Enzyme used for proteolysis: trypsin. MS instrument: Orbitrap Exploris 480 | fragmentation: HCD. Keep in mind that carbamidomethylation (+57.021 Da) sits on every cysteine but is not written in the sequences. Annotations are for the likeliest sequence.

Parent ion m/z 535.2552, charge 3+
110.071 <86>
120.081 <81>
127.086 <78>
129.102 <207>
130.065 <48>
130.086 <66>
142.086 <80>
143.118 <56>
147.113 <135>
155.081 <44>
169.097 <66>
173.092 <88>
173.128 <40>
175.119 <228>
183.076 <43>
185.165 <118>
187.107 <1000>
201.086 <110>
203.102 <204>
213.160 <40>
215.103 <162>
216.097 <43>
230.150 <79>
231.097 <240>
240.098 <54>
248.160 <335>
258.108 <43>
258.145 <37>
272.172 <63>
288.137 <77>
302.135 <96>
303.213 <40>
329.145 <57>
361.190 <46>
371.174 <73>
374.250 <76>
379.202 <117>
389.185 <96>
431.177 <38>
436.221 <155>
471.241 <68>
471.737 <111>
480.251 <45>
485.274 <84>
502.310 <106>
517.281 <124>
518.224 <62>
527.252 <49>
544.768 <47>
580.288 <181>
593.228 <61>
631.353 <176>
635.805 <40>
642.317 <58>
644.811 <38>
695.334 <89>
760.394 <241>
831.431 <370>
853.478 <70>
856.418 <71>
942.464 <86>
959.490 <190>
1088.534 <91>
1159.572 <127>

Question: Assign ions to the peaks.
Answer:
* 175.119 = y1 +R
* 303.213 = y2 +K
* 374.250 = y3 +A
* 502.310 = y4 +Q
* 631.353 = y5 +E
* 760.394 = y6 +E
* 831.431 = y7 +A
* 959.490 = y8 +Q
* 480.251 = y8(2+)
* 1088.534 = y9 +E
* 544.768 = y9(2+)
* 1159.572 = y10 +A
* 580.288 = y10(2+)
* 644.811 = y11(2+) +E
* 695.334 = y12(2+) +T
* 215.103 = b2 +DV
* 942.464 = y8-NH3
* 471.241 = y8-H2O(2+)
* 471.737 = y8-NH3(2+)
* 635.805 = y11-H2O(2+)
* 187.107 = a2
* 173.092 = int EA-CO
* 183.076 = int EA-H2O
* 201.086 = int EA
* 203.102 = int TE-CO
* 231.097 = int TE
* 240.098 = int EQ-H2O
* 258.108 = int EQ
* 302.135 = int TEA
* 329.145 = int AEQ
* 431.177 = int TEAE

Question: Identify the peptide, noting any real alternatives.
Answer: DVTEAEQAEEQAKR [0.99]

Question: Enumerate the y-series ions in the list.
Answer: y1, y2, y3, y4, y5, y6, y7, y8, y9, y10, y11 and y12.